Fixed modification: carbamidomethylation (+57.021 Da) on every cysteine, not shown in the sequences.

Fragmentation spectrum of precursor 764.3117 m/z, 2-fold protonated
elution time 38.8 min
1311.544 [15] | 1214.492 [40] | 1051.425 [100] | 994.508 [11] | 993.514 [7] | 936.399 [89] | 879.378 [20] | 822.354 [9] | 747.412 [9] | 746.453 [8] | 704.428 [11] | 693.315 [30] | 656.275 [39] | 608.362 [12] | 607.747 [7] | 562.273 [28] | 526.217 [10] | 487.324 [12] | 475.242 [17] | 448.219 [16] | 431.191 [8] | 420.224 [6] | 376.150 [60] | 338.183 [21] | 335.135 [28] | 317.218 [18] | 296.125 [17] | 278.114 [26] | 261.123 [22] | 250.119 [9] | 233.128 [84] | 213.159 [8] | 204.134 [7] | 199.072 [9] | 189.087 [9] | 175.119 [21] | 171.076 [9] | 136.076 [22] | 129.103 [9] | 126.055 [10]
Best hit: ESPYDGGEMSHYR
Match confidence: 99%
Modified residues: none; Molecular formula: C64H90N18O24S; Calculated mass: 1526.6096 Da; Bonds covered: 11 of 12; Observed mass: 1526.609 Da
Assigned peaks: Imm-Y at 136.08, y(1) at 175.12, a(2) at 189.09, b(2)-H2O at 199.07, internal-PY-CO at 233.13, internal-PY at 261.12, b(3)-H2O at 296.13, y(2) at 338.18, internal-PYD at 376.15, y(7)-H2O^2 at 431.19, y(3) at 475.24, y(9)^2 at 526.22, y(4) at 562.27, y(10)^2 at 607.75, y(11)^2 at 656.28, y(5) at 693.32, y(6) at 822.35, y(7) at 879.38, y(8) at 936.40, y(9) at 1051.43, y(10) at 1214.49, y(11) at 1311.54

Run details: enzyme=trypsin. Mass spectrometer Q Exactive, fragmentation HCD.